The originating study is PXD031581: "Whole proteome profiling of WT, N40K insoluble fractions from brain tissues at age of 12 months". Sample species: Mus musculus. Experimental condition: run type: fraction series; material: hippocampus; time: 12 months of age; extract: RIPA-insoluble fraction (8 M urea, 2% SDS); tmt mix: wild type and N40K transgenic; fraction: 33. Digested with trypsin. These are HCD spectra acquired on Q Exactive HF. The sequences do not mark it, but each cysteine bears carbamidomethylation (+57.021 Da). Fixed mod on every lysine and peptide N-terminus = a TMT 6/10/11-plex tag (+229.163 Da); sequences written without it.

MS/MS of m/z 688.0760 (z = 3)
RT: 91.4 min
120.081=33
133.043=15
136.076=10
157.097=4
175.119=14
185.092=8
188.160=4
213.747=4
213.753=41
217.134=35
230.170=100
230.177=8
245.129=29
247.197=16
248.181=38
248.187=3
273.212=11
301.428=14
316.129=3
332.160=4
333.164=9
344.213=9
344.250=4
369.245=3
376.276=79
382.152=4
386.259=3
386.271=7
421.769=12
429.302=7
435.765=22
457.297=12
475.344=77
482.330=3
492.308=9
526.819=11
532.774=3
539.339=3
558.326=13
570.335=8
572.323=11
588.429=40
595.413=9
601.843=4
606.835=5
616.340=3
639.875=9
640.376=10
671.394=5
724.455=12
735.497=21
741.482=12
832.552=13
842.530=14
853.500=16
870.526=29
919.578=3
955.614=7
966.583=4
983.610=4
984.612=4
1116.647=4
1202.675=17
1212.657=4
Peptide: RILEELCSPFIVK
Estimated probability: 0.99
Modifications: only the fixed ones
Precursor error: -0.0 ppm
Bonds covered: 10 of 12
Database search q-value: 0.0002
Protein match: cGMP-dependent protein kinase 2 (Prkg2, Q61410)
Location: 503-515
Order taken from the database: I2-E4
Explained peaks:
mz,ion
376.276,y_1
475.344,y_2
588.429,y_3
735.497,y_4
832.552,y_5
919.578,y_6
386.271,b_1
741.482,b_4
870.526,b_5
435.765,b_5^2
983.610,b_6
492.308,b_6^2
572.323,b_7^2
482.330,b_2-NH3
595.413,b_3-NH3
724.455,b_4-NH3
853.500,b_5-NH3
966.583,b_6-NH3
1212.657,b_8-H2O
606.835,b_8-H2O^2
842.530,a_5
955.614,a_6
157.097,internal-SP-CO
185.092,internal-SP
217.134,internal-PF-CO
245.129,internal-PF
332.160,internal-SPF
120.081,immonium F
133.043,immonium C(cam)
230.170,whole tag
984.612,b_6 M+1